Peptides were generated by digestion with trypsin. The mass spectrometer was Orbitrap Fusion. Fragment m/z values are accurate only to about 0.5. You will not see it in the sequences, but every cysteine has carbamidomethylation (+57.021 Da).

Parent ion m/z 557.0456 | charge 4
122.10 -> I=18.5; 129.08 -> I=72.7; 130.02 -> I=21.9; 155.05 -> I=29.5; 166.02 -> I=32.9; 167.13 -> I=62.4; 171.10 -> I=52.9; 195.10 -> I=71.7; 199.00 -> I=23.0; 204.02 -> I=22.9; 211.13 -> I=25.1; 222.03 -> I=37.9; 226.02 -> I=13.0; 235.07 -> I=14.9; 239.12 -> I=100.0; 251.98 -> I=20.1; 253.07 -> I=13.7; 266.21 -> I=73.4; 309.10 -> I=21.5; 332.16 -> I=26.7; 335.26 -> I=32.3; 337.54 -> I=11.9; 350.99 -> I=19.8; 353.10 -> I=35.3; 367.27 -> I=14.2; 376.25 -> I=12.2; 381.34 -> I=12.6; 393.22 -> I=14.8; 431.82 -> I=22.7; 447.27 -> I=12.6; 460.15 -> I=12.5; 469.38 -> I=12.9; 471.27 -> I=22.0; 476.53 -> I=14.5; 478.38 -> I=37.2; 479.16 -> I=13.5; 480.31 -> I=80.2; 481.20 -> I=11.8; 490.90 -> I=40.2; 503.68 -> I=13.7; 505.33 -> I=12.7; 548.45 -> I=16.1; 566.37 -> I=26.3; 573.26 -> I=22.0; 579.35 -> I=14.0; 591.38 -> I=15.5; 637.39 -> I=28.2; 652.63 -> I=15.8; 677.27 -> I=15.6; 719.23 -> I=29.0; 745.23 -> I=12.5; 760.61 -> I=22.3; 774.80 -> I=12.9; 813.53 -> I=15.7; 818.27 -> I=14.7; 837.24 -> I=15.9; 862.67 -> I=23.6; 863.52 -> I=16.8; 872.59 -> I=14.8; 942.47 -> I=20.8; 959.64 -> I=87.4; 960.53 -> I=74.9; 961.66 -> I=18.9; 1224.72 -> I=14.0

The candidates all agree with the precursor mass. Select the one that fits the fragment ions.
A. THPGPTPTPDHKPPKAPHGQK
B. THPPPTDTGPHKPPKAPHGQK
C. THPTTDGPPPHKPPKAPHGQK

(A)
b and y ions with a match: 18 for A, 12 for B and 11 for C.

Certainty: 99%
Peak labels: 129.08 y1-H2O; 211.13 a2; 239.12 b2; 332.16 y3; 393.22 b4; 431.82 y8^2+; 469.38 y4; 566.37 y5; 591.38 b6; 637.39 y6; 719.23 y13^2+; 760.61 y14-H2O^2+; 818.27 y15^2+; 862.67 y8; 863.52 y8 iso1; 959.64 y9; 1224.72 y11